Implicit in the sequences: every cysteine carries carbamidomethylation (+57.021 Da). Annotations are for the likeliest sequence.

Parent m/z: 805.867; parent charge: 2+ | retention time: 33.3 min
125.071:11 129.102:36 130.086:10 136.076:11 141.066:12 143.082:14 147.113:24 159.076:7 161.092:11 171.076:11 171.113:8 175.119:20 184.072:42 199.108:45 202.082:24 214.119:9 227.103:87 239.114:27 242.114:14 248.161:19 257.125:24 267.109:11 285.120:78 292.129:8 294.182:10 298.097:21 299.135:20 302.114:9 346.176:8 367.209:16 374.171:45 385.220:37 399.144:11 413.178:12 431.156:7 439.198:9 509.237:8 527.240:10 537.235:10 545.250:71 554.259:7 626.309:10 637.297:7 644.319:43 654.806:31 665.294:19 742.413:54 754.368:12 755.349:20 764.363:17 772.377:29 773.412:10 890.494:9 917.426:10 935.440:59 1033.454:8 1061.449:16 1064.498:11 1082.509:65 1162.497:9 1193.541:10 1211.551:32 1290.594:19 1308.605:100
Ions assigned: 147.11 (y1), 248.16 (y2), 385.22 (y3), 545.25 (y4), 644.32 (y5), 772.38 (y6), 935.44 (y7), 1082.51 (y8), 1211.55 (y9), 1308.61 (y10), 654.81 (y10²⁺), 202.08 (b2), 129.10 (y1-H2O), 130.09 (y1-NH3), 367.21 (y3-H2O), 527.24 (y4-H2O), 626.31 (y5-H2O), 754.37 (y6-H2O), 755.35 (y6-NH3), 917.43 (y7-H2O), 1064.50 (y8-H2O), 1193.54 (y9-H2O), 1290.59 (y10-H2O), 184.07 (b2-H2O), 285.12 (b3-H2O), 171.11 (internal-TP-CO), 199.11 (internal-TP), 227.10 (internal-PE), 239.11 (internal-HT), 292.13 (internal-YQ), 298.10 (internal-CH), 374.17 (internal-PEF), 399.14 (internal-CHT), 439.20 (internal-FYQ), 537.24 (internal-PEFY), 665.29 (internal-PEFYQ), 764.36 (internal-PEFYQV), 136.08 (Y immonium)
Assignment: [Carbamyl]-ASTPEFYQVCHTK (99%)
PTMs: carbamylation on the N-terminus
Elemental formula: C70H103N19O23S
Share of listed intensity explained: 77%
Backbone bonds with an ion: 11 of 12
Protein match: Actin-related protein 3 (ACTR3, P61158)
Protein positions: 385-397
Taxon: Homo sapiens
Precursor neutral mass: 1609.719 Da
Order not fixed by the main ion series: A1-S2

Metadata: The material is from Homo sapiens. The sample: clinical group: histologically normal; time: adult; material: natural killer cells; extract: basic reversed-phase peptide fractionation; method: basic reversed-phase fractionation, LTQ Orbitrap Elite; fraction: 26. Spectra were acquired by HCD fragmentation.